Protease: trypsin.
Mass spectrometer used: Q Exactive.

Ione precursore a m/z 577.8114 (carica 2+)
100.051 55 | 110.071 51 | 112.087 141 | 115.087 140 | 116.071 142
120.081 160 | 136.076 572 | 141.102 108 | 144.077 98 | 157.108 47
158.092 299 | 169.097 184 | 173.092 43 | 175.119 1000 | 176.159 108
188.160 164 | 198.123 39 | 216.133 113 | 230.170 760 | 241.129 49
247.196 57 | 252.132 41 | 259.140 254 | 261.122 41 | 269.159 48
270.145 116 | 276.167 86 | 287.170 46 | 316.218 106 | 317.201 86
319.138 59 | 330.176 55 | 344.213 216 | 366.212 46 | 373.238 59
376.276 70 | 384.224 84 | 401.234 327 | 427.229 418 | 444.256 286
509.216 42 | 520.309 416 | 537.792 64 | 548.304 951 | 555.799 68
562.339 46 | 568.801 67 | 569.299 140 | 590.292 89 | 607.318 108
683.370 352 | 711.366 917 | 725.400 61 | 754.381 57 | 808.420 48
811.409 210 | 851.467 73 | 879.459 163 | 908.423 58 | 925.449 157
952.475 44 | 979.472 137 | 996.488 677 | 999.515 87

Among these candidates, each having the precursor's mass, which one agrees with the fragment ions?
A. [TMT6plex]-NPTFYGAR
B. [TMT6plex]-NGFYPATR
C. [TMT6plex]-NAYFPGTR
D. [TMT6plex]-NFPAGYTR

[TMT6plex]-NGFYPATR, option B. Compare the matched b and y ions: 3 for A, 12 for B, 5 for C and 5 for D.

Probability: 99%
Explained peaks:
m/z 175.119: y1
m/z 276.167: y2
m/z 444.256: y4
m/z 607.318: y5
m/z 754.381: y6
m/z 811.409: y7
m/z 344.213: b1
m/z 401.234: b2
m/z 548.304: b3
m/z 711.366: b4
m/z 808.420: b5
m/z 879.459: b6
m/z 157.108: y1-H2O
m/z 158.092: y1-NH3
m/z 259.140: y2-NH3
m/z 330.176: y3-NH3
m/z 427.229: y4-NH3
m/z 590.292: y5-NH3
m/z 316.218: a1
m/z 373.238: a2
m/z 520.309: a3
m/z 683.370: a4
m/z 851.467: a6
m/z 568.801: p-H2O++
m/z 569.299: p-NH3++
m/z 141.102: int PA-CO
m/z 169.097: int PA
m/z 173.092: int AT
m/z 252.132: int PAT-H2O
m/z 261.122: int YP
m/z 270.145: int PAT
m/z 112.087: Imm-R-NH3
m/z 120.081: Imm-F
m/z 136.076: Imm-Y
m/z 230.170: whole tag